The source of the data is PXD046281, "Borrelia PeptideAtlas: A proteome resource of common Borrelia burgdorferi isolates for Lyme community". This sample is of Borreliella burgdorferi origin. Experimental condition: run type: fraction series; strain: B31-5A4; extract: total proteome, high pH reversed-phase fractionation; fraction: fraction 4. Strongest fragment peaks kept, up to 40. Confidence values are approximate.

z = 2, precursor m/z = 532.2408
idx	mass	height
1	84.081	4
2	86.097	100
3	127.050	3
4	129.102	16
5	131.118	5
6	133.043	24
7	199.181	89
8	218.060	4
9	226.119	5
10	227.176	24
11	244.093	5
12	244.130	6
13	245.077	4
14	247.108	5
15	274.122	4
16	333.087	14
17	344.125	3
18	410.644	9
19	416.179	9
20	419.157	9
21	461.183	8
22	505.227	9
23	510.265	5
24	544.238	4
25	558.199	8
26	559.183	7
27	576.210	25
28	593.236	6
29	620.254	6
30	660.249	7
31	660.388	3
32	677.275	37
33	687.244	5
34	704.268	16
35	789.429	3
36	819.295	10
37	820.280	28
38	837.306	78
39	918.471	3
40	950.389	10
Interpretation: IINM[Oxidation]DQN[Deamidated]QA
How sure: uncertain, 50%
Alternative assignments: IIN[Deamidated]M[Oxidation]DQNQA (outside chance, 25%); IINM[Oxidation]DQNQ[Deamidated]A (outside chance, 15%); IINM[Oxidation]DQ[Deamidated]NQA (outside chance, 10%)
Localization is not certain.
Precursor neutral mass: 1062.467 Da
Identified fragments (best match):
- y7, 837.306
- y8, 950.389
- b2, 227.176
- y7-H2O, 819.295
- y7-NH3, 820.280
- a2, 199.181
- int DQ, 244.093
- L/I immonium, 86.097